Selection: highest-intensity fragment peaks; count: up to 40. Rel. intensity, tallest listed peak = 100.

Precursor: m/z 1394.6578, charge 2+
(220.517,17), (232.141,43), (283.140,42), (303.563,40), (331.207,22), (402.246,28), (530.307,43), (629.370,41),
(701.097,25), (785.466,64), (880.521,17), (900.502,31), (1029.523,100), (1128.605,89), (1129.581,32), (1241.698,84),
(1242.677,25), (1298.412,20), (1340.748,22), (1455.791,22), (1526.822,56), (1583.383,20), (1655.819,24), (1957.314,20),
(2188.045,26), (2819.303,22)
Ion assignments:
232.141  y2 +GR
331.207  y3 +V
402.246  y4 +A
530.307  y5 +Q
629.370  y6 +V
785.466  y8 +GV
900.502  y9 +D
1029.523  y10 +E
1128.605  y11 +V
1241.698  y12 +L
1340.748  y13 +V
1455.791  y14 +D
1526.822  y15 +A
2188.045  y21
Peptide call: GGC(+71.04)VVNDDSSQEADVLVEDGVVQAVGR
Confidence: 99%
PTMs: propionamide on C3; Molecular formula: C113H186N34O46S; Bonds covered: 14 of 26; Protein match: Dihydropyrimidinase (DPYS, E1BFN6); Neutral mass: 2787.301 Da; Order not shown by the fragments: G1-N6, D7-E12, G20-V21, G26-R27

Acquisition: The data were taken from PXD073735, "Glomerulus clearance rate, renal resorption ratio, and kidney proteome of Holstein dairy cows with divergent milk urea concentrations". This one is from Bos taurus. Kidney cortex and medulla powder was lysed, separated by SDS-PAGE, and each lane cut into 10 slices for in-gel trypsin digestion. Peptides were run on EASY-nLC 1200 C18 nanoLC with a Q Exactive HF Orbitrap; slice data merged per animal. Sample details: strain: German Holstein; material: kidney cortex and medulla; medium: total mixed ration, 15% crude protein. Proteins were proteolysed with trypsin. Source instrument: Q Exactive HF.